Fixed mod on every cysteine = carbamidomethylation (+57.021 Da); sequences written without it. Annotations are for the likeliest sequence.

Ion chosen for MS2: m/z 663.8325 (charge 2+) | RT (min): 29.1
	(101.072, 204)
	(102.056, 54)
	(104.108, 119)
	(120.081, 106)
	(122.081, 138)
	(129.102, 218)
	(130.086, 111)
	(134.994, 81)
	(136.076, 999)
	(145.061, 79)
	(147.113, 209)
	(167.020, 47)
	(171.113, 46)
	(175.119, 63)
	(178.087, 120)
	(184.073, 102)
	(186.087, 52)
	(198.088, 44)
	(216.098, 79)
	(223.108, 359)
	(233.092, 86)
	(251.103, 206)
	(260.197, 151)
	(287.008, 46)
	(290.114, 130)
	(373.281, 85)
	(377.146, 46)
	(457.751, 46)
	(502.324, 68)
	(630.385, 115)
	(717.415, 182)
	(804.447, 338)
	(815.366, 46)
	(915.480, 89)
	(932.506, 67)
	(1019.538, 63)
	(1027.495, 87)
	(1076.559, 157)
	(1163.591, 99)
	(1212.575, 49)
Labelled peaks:
ion	m/z
y1	147.113
y2	260.197
y3	373.281
y4	502.324
y6	630.385
y7	717.415
y8	804.447
y9	932.506
y10	1019.538
y11	1076.559
y12	1163.591
b2	251.103
y1-H2O	129.102
y1-NH3	130.086
y9-NH3	915.480
y9-H2O^2	457.751
b2-H2O	233.092
b3-H2O	290.114
b4-H2O	377.146
a2	223.108
int(SG)	145.061
int(SQ-H2O)	198.088
int(SQ)	216.098
imm Q	101.072
imm E	102.056
imm Y	136.076
Peptide: YSGSQSSGAELLK
Match confidence: almost certain
Modifications: none
Theoretical neutral mass: 1325.6463 Da
Precursor error: +3.1 ppm
Explained intensity: 80%
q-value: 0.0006
Order not fixed by the main ion series: G8-A9

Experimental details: Sample organism: Macrostomum lignano. The sample: strain: DV1. Digestion was done with trypsin. The instrument in this experiment was Q Exactive; ions were fragmented by HCD.